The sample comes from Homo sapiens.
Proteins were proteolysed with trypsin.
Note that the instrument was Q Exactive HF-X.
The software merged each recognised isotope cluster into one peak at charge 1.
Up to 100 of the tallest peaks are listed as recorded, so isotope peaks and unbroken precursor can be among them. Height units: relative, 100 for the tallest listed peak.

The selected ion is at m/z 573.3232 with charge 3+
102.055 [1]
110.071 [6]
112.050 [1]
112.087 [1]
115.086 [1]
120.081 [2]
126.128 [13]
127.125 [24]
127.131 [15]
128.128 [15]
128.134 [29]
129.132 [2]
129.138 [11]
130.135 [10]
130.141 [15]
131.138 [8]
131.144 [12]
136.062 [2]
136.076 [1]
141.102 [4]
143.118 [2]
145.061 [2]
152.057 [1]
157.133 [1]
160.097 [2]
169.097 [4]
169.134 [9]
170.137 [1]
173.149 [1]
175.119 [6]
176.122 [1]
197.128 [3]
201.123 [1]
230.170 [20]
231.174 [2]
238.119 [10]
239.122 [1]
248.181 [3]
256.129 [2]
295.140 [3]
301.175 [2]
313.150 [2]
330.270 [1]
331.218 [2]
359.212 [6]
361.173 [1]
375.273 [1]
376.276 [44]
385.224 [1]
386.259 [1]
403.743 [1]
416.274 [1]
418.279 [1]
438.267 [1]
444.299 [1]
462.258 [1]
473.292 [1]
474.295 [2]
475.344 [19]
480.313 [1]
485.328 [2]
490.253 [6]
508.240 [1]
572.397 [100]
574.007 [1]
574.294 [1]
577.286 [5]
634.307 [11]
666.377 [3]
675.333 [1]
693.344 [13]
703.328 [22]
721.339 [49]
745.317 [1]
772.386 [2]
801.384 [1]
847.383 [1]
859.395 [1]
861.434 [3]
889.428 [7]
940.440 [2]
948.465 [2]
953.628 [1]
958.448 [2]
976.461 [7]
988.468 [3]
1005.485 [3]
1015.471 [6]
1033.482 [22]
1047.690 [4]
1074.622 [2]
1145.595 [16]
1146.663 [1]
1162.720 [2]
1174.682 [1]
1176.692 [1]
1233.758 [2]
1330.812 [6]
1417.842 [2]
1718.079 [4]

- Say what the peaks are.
  imm(E) = 102.055, reporter ion = 126.128, reporter ion = 127.125, reporter ion = 127.131, reporter ion = 128.128, reporter ion = 128.134, reporter ion = 129.132, reporter ion = 129.138, reporter ion = 130.135, reporter ion = 130.141, reporter ion = 131.138, reporter ion = 131.144, internal PA-CO = 141.102, internal SG = 145.061, internal PA = 169.097, internal PV-CO = 169.134, internal PV-CO isotope = 170.137, internal PV = 197.128, tag ion = 230.170, tag ion isotope = 231.174, internal SPA-H2O = 238.119, internal SPA-H2O isotope = 239.122, internal SPA = 256.129, internal GSPA = 313.150, a1 = 331.218, b1 = 359.212, y1 = 376.276, a2 = 462.258, y2 = 475.344, b2 = 490.253, b3 = 577.286, b4 = 634.307, a5 = 693.344, b5-H2O = 703.328, b5 = 721.339, a7 = 861.434, b7 = 889.428, a8 = 948.465, b8-H2O = 958.448, b8 = 976.461, a9 = 1005.485, b9-H2O = 1015.471, b9 = 1033.482

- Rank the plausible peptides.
  (+229.16)-EMSGSPASGIPVK(+229.16)
How sure: confident, 99%

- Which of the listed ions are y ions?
  y1 and y2.

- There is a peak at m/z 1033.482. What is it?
  m/z 1033.482: b9, the first 9 residues (EMSGSPASG), charge 1+.

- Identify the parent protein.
  Complement C4-A (C4A, P0C0L4), residues 392 to 404 (shared; other genes: 1).

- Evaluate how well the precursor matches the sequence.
  The computed m/z is 573.3235; the error is therefore -0.5 ppm.